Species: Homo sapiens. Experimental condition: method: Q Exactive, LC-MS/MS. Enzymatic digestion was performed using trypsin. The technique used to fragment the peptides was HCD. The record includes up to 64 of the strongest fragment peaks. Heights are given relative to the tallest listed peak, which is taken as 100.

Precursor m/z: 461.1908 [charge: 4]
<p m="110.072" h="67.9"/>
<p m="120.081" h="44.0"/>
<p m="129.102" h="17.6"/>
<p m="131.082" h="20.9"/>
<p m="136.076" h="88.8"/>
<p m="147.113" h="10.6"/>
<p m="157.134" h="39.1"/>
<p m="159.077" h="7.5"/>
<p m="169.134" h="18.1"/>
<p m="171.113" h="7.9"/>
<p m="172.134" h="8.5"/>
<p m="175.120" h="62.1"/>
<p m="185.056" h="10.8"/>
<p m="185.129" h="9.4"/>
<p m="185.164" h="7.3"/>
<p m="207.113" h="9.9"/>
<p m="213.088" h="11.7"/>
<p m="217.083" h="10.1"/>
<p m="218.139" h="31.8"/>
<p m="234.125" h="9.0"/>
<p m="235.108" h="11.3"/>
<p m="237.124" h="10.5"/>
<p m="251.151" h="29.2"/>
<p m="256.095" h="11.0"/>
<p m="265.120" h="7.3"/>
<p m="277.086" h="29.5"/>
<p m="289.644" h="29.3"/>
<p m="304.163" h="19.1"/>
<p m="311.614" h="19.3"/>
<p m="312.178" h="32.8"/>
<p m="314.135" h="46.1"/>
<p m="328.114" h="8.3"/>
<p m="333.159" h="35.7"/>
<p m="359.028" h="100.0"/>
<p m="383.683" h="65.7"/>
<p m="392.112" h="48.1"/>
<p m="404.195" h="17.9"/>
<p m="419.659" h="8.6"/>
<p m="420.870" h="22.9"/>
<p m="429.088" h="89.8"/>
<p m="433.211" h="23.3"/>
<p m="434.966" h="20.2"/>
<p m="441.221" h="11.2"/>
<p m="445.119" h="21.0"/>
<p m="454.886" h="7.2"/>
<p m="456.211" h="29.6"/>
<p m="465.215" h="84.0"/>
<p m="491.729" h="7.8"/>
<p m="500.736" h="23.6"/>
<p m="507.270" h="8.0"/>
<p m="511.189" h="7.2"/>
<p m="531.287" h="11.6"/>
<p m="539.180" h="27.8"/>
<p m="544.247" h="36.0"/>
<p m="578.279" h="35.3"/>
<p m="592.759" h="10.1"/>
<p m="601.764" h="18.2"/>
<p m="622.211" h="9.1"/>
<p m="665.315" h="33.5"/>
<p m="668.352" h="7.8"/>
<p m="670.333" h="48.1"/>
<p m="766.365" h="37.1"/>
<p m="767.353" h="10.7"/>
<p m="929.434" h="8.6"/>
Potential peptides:
- M(ox)EDFTDSAYTSHEHR, 0.99
Elemental formula: C76H108N22O30S
Calculated mass: 1840.7322 Da
Neutral mass: 1840.734 Da
Order not fixed by the main ion series: M1-E2
Annotated peaks: {"imm. H": 110.07, "imm. F": 120.08, "internal SA-28": 131.08, "imm. Y": 136.08, "internal SA": 159.08, "y1": 175.12, "internal AY-28": 207.11, "b2-64": 213.09, "internal TD": 217.08, "internal AY": 235.11, "internal YT-28": 237.12, "internal YT": 265.12, "b2": 277.09, "y4^2": 289.64, "y2": 312.18, "b3-64": 328.11, "y5^2": 333.16, "y6^2": 383.68, "b3": 392.11, "y3": 441.22, "y7-18^2": 456.21, "y7^2": 465.22, "y8-18^2": 491.73, "y8^2": 500.74, "a4": 511.19, "b4": 539.18, "y9^2": 544.25, "y4": 578.28, "y10-18^2": 592.76, "y10^2": 601.76, "b5-18": 622.21, "y5": 665.32, "y6": 766.37, "y7": 929.43}